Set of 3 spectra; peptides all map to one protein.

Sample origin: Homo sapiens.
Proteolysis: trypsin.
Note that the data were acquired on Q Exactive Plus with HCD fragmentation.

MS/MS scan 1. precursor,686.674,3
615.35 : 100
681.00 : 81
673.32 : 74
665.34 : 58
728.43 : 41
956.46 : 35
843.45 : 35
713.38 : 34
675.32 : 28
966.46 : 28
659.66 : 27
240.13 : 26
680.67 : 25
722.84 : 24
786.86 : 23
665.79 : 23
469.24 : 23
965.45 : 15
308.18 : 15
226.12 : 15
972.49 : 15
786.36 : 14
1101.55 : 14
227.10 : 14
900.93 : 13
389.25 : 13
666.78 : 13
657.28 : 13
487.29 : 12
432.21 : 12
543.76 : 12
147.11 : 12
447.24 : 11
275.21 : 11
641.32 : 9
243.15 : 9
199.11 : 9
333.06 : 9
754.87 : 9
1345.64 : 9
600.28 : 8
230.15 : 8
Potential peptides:
#1 KETKPEPM[Oxidation]EEDLPENKK | almost certain
Peak identities: 147.11 is y1, 275.21 is y2, 389.25 is y3, 615.35 is y5, 308.18 is y5++, 728.43 is y6, 843.45 is y7, 972.49 is y8, 1101.55 is y9, 1345.64 is y11, 673.32 is y11++, 786.36 is y13++, 900.93 is y15++, 965.45 is y16++, 487.29 is b4, 713.38 is b6, 543.76 is b9++, 665.79 is b11++, 956.46 is b16++, 641.32 is y11-CH4SO++, 240.13 is b2-H2O, 657.28 is b11-NH3++, 230.15 is a2, 665.34 is prec-CH4SO+++, 680.67 is prec-H2O+++, 681.00 is prec-NH3+++, 199.11 is PE-CO internal, 227.10 is PE internal, 243.15 is NK internal, 469.24 is PENK internal, 786.86 is y13++ 13C

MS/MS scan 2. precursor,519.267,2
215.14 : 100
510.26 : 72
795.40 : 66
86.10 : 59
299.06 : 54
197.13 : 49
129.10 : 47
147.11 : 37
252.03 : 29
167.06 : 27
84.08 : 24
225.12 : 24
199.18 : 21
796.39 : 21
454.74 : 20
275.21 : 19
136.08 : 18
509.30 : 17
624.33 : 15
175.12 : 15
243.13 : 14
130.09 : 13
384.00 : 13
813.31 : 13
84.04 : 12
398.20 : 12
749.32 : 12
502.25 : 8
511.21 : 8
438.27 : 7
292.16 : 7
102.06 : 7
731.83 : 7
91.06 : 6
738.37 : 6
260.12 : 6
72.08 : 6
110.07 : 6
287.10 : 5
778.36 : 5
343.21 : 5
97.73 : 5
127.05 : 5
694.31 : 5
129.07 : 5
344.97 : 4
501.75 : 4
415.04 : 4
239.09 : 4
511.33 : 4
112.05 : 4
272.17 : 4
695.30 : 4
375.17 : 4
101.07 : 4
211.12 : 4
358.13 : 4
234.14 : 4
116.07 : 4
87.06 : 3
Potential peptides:
#1 ELGNDAYKK | almost certain
Peak identities: 147.11 is y1, 275.21 is y2, 438.27 is y3, 509.30 is y4, 624.33 is y5, 738.37 is y6, 795.40 is y7, 398.20 is y7++, 454.74 is y8++, 243.13 is b2, 129.10 is y1-H2O, 130.09 is y1-NH3, 778.36 is y7-NH3, 225.12 is b2-H2O, 511.21 is b5-H2O, 102.06 is a1, 215.14 is a2, 510.26 is prec-H2O++, 287.10 is GND internal, 292.16 is YK internal, 358.13 is GNDA internal, 84.04 is imm(E-H2O), 84.08 is imm(K-NH3), 86.10 is imm(L/I), 87.06 is imm(N), 136.08 is imm(Y)

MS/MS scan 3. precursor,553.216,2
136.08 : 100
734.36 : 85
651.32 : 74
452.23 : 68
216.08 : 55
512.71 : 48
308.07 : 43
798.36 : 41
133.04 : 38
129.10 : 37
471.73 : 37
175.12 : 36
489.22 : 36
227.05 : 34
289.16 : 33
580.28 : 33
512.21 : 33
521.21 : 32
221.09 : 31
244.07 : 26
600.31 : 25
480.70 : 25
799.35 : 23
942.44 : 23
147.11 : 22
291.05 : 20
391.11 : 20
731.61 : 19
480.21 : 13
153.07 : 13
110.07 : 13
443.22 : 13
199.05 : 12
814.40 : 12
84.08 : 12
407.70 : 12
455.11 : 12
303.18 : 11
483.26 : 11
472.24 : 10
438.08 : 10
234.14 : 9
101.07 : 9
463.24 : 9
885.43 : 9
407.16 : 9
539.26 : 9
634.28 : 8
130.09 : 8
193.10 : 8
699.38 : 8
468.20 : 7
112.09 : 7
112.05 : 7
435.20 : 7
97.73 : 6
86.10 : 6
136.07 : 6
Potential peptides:
#1 C[Carbamidomethyl]M[Oxidation]M[Oxidation]AQYNR | almost certain
Peak identities: 175.12 is y1, 289.16 is y2, 452.23 is y3, 580.28 is y4, 651.32 is y5, 798.36 is y6, 308.07 is b2, 455.11 is b3, 435.20 is y3-NH3, 734.36 is y6-CH4SO, 244.07 is b2-CH4SO, 391.11 is b3-CH4SO, 133.04 is a1, 521.21 is prec-CH4SO++, 101.07 is imm(Q), 112.09 is imm(R-NH3), 136.08 is imm(Y)

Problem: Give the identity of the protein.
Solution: Stress-induced-phosphoprotein 1 (STIP1, P31948).

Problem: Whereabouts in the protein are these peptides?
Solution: KETKPEPMEEDLPENKK (207-223), ELGNDAYKK (230-238), CMMAQYNR (471-478).

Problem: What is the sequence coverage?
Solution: 34 of the 543 residues, or 6%.